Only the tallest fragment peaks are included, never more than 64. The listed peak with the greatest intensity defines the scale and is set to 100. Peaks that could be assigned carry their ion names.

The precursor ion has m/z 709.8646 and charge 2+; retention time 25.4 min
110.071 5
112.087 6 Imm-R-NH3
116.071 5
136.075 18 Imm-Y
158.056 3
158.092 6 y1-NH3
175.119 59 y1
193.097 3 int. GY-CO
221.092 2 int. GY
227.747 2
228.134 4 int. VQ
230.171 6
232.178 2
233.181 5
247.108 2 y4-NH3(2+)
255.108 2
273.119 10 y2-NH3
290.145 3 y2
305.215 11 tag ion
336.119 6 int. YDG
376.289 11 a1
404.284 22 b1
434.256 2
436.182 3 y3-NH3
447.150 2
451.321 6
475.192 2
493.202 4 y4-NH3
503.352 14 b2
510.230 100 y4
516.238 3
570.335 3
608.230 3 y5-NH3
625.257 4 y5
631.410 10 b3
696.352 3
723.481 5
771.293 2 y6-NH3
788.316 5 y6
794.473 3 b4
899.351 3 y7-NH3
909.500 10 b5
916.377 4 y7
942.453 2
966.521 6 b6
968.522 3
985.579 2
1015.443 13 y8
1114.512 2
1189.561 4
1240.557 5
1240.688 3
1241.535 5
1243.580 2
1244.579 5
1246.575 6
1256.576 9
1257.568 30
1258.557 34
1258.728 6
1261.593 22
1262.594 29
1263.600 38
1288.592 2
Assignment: [TMTpro]-VVQYDGYDR
Confidence: near certain
Mods: a TMTpro tag on the N-terminus
Chemical formula: C57[13C]7H96N14[15N]2O20
Matched intensity: 57%
Bonds covered: 8 of 8
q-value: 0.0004
Protein: D-glucuronyl C5-epimerase (GLCE, O94923)
Protein positions: 143-151
Species: Homo sapiens
Neutral mass: 1417.715 Da
Order taken from the database: none

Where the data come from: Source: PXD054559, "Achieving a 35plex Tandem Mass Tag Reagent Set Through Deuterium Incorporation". The biological source of the sample is Homo sapiens. Sample conditions: material: cells. The protein sample was treated with trypsin for digestion. Fragmentation: HCD.